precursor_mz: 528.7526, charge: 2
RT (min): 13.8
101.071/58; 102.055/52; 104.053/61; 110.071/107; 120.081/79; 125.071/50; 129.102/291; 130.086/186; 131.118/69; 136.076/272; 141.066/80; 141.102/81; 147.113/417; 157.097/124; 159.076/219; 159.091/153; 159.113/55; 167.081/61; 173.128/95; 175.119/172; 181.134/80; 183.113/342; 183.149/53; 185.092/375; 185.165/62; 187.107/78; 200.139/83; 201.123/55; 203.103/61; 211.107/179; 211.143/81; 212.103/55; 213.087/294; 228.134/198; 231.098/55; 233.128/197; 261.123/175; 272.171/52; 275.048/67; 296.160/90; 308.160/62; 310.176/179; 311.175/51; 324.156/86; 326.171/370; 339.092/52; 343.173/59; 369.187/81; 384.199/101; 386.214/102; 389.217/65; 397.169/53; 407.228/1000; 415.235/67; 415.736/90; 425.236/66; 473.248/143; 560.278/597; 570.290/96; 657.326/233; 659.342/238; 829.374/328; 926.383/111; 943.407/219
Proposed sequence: INGDSYPYK (prob. 99%)
Modifications: none
Chemical formula: C48H69N11O16
Calculated monoisotopic mass: 1055.4924 Da
Share of listed intensity explained: 39%
Backbone bonds with an ion: 7 of 8
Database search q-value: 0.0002
Species: Salmo salar
Measured neutral mass: 1055.491 Da
Identified fragments: y1-H2O (129.102), y1-NH3 (130.086), Imm-Y (136.076), y1 (147.113), a2 (200.139), b2-NH3 (211.107), b2 (228.134), y2 (310.176), y3-H2O (389.217), y3 (407.228), y4 (570.290), y5 (657.326), y7 (829.374), y8-NH3 (926.383), y8 (943.407)

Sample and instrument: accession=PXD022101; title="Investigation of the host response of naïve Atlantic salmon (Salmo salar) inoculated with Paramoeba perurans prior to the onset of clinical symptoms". The sample is from Salmo salar. Naive Atlantic salmon were challenged with the amoeba Paramoeba perurans, the cause of amoebic gill disease, and gill and serum were sampled from unchallenged controls and at 2, 3, 4, 7, 9, 11 and 14 days post-inoculation (four fish per timepoint). Label-free proteomics compared each timepoint with naive controls to characterise the early host immune response. This deposit holds serum runs only. Sample details: material: blood serum. enzyme=trypsin. Fragmentation by HCD; spectra measured on Q Exactive.